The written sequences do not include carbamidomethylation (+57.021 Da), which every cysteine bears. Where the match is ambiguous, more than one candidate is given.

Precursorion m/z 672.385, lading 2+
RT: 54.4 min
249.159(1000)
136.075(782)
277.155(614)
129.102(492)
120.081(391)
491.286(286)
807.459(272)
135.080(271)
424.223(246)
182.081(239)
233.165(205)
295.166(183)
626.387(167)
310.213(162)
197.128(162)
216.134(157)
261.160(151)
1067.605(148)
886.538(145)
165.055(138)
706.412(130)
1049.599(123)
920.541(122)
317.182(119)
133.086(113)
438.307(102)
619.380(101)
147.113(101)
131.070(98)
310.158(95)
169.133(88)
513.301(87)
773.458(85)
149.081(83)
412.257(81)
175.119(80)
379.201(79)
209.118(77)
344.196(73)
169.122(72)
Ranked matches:
#1 YLFLTSKPVIY - very high, 99%
PTMs: none
Theoretical neutral mass: 1342.7537 Da
Share of listed intensity explained: 72%
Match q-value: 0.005
Neutral mass: 1342.755 Da
Annotation:
ion	m/z
y1	182.081
y2	295.166
y4	491.286
y5	619.380
y6	706.412
y7	807.459
y8	920.541
y9	1067.605
b2	277.155
b3	424.223
b9	1049.599
a2	249.159
internal PV-CO	169.133
internal PV	197.128
internal SK	216.134
internal LF-CO	233.165
internal LF	261.160
internal PVI	310.213
internal TSK	317.182
internal SKPV	412.257
internal KPVI	438.307
imm. F	120.081
imm. Y	136.075

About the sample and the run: The sample was prepared from Drosophila melanogaster. Experimental condition: material: ovary; extract: streptavidin-enriched biotinylated peptides. The protease used was trypsin. The peptide ions were fragmented by HCD; the mass spectrometer was Orbitrap Eclipse.